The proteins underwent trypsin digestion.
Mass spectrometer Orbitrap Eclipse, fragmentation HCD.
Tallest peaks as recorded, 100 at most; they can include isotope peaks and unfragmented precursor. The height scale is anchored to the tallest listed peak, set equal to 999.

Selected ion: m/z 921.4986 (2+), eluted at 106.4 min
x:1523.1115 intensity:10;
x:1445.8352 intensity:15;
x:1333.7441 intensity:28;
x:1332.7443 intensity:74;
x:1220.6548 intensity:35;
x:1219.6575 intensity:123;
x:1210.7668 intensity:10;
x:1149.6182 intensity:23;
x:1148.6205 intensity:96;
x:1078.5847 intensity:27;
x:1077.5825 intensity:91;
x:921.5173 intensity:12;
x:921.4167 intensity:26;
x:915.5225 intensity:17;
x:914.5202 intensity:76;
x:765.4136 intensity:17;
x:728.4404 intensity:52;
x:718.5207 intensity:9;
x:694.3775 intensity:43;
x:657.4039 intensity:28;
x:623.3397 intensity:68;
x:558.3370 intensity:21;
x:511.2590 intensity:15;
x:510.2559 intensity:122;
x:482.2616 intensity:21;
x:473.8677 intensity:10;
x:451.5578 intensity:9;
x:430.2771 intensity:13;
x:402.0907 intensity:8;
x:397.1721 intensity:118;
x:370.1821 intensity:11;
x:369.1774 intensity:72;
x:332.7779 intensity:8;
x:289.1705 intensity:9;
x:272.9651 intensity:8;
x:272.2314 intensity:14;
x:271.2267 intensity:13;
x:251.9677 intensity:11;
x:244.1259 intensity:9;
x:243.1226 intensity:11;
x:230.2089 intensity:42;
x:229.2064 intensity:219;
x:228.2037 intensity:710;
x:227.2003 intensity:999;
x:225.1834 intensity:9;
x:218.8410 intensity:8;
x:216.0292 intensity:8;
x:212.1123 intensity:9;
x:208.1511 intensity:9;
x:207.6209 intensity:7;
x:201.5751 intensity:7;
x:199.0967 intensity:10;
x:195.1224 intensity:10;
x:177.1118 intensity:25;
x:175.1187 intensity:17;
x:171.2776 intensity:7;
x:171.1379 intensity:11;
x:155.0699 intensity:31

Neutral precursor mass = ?
1840.983 Da = 2 × (m/z − 1.00728).

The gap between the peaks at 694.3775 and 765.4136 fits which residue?
The gap is 71.0361, which matches alanine (A), residue mass 71.0371.

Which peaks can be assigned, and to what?
175.1187  y1
430.2771  y4
558.3370  y5
657.4039  y6
728.4404  y7
914.5202  y8
1077.5825  y9
1148.6205  y10
1219.6575  y11
1332.7443  y12
1445.8352  y13
397.1721  b4
510.2559  b5
623.3397  b6
694.3775  b7
765.4136  b8
369.1774  a4
482.2616  a5
370.1821  a4 isotope
511.2590  b5 isotope
915.5225  y8 isotope
1078.5847  y9 isotope
1149.6182  y10 isotope
1220.6548  y11 isotope
1333.7441  y12 isotope

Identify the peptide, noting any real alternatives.
[Gln->pyro-Glu]-QADVILAAYWAVQAALR
Confidence in the match: 99%

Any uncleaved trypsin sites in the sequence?
Zero.

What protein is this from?
LD30448p (CG10576, Q5U0Z2), residues 139 to 155 (shared; other genes: 1).

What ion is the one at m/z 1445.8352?
The ion y13 accounts for m/z 1445.8352: the last 13 residues (ILAAYWAVQAALR), charge 1+.